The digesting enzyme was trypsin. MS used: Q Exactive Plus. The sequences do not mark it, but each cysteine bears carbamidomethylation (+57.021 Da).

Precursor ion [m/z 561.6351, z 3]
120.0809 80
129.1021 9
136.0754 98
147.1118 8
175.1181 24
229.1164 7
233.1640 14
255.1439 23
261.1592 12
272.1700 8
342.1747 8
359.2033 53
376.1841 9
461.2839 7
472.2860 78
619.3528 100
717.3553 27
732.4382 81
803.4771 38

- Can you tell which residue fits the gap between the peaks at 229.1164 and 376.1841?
  A residue mass of 147.0684, that of phenylalanine (F), matches the observed gap of 147.0677.

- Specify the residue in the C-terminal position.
  Arginine, R.

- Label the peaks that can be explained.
  imm. F	120.08
imm. Y	136.08
y1	175.12
b2	229.12
FL-CO internal	233.16
y2-NH3	255.14
FL internal	261.16
y2	272.17
y3-NH3	342.17
y3	359.20
b3	376.18
y4	472.29
y5	619.35
b6	717.36
y6	732.44
y7	803.48

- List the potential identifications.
  IDFLNNYALFLSPR
Probability correct: 99%
Close rivals: none found